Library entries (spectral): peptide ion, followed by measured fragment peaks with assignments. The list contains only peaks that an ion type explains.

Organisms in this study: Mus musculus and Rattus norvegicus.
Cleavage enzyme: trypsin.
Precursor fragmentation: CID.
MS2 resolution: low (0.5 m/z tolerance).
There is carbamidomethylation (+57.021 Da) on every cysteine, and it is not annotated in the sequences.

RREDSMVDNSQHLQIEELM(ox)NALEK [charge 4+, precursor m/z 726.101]
279.16 39 b4++
495.35 40 b8++
566.48 94 b14+++
659.92 100 b11++
690.12 39 b17+++
728.11 35 b18+++ or b12++
784.94 35 b13++
834.52 18 y7
835.51 8 y7 isotope
838.65 34 b21+++
849.06 24 b14++
900.25 11 y15++
963.39 10 y8
970.34 14 b16++
1034.73 16 b17++
1092.56 16 y9
1093.61 10 y9 isotope
1173.26 23 y20++
1205.70 17 y10
Match confidence: 99%

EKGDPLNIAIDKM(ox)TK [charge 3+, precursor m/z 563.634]
395.14 3 y3
412.19 29 b4-H2O or y7++
430.25 2 b4
520.75 13 y14+++
523.27 7 y4
525.37 11 y9++
527.37 5 b5
630.54 100 y11++
638.36 12 y5
639.47 3 y5 isotope
716.58 75 y13++
736.33 15 b7-H2O
737.39 7 b7-H2O isotope
751.36 23 y6
752.43 6 y6 isotope
754.45 3 b7
822.43 13 y7
823.41 7 y7 isotope
Match confidence: 99%